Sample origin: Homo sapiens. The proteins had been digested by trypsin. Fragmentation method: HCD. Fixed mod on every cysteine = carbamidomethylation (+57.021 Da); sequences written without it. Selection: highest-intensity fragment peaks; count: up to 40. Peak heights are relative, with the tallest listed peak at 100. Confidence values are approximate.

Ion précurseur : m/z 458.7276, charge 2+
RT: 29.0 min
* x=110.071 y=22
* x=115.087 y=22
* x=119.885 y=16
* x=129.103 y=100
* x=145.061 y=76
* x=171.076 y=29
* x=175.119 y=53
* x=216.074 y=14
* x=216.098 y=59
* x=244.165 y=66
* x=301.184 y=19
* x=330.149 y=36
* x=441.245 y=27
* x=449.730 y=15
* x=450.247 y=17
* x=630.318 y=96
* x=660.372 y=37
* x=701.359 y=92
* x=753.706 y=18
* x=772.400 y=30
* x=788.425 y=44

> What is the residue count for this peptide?
The peptide is 11 residues long.

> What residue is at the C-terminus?
Lysine, symbol K.

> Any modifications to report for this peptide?
Modifications to report: none.

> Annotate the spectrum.
244.165	y2
301.184	y3
630.318	y7
701.359	y8
772.400	y9
145.061	b2
216.098	b3
129.103	y1-18
441.245	y5-18

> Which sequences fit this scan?
SGAAGNSAGPK
ID confidence: confident, 99%
Other possibilities: n/a